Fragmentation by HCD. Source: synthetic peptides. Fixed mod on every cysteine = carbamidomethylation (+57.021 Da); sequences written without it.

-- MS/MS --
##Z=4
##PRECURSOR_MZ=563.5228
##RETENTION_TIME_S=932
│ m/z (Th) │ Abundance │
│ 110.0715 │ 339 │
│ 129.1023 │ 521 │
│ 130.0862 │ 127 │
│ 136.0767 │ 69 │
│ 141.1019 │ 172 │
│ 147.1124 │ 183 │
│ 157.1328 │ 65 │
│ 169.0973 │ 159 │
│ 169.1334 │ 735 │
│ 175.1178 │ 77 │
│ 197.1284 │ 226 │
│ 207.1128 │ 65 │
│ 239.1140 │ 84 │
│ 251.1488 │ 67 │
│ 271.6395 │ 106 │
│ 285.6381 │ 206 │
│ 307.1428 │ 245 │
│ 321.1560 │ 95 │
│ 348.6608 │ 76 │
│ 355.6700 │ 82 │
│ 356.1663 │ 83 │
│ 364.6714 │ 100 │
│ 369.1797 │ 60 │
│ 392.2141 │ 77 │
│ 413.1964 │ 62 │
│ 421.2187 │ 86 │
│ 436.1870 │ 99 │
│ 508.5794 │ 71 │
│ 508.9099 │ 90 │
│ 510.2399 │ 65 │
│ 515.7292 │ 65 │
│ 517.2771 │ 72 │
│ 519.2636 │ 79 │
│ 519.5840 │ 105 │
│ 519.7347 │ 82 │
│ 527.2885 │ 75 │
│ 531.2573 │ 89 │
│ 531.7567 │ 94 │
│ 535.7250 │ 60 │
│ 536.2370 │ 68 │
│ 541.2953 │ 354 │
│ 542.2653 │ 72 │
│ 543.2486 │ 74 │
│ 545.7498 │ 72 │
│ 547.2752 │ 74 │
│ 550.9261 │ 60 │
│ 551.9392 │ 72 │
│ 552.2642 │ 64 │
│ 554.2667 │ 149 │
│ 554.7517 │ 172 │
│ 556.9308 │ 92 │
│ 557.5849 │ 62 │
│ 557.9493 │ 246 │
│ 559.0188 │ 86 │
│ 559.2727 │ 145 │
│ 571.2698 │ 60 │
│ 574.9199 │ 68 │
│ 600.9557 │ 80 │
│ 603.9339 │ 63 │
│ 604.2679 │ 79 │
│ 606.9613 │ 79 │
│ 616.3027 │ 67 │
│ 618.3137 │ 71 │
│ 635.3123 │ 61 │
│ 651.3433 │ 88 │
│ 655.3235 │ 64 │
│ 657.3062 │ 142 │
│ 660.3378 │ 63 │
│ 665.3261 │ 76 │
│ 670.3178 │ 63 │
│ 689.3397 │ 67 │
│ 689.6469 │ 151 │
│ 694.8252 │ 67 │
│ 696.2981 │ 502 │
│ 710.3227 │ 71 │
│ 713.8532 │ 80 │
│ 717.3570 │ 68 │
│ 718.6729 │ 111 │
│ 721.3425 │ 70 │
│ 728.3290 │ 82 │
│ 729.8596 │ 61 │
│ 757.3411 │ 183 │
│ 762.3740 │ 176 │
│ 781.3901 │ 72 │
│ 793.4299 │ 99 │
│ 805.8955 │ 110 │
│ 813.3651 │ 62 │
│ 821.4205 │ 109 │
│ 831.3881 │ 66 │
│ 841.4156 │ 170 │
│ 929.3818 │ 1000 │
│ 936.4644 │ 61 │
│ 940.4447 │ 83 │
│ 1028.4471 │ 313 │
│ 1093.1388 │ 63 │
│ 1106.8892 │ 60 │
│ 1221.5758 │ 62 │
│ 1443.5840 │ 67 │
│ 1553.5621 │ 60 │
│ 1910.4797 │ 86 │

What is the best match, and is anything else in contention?
PAYTHASPIHNTHKPYECK (confidence 99%)

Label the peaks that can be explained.
Imm-H 110.0715 | y1-H2O 129.1023 | y1-NH3 130.0862 | Imm-Y 136.0767 | a2 141.1019 | y1 147.1124 | b2 169.0973 | b5^2 285.6381 | y2 307.1428 | b6^2 321.1560 | y5^2 348.6608 | b7-H2O^2 355.6700 | b7^2 364.6714 | b8^2 413.1964 | y3 436.1870 | y12^3 508.5794 | y12^3 13C 508.9099 | b14^3 519.2636 | y8^2 531.7567 | b5-H2O 552.2642 | parent-H2O^4 559.0188 | parent-NH3^4 559.2727 | y15^3 606.9613 | y10^2 657.3062 | y5 696.2981 | b7-H2O 710.3227 | y11^2 713.8532 | y18^3 718.6729 | b7 728.3290 | y12^2 762.3740 | y13^2 805.8955 | y14^2 841.4156

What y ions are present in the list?
y1, y2, y3, y5, y8, y10, y11, y12, y13, y14, y15 and y18.

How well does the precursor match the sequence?
Theory gives m/z 563.5233; the error is then -0.9 ppm.

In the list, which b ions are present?
b2, b5, b6, b7, b8 and b14.

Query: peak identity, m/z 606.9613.
That's y15^3 at m/z 606.9613, in other words the last 15 residues (HASPIHNTHKPYECK), charge 3+.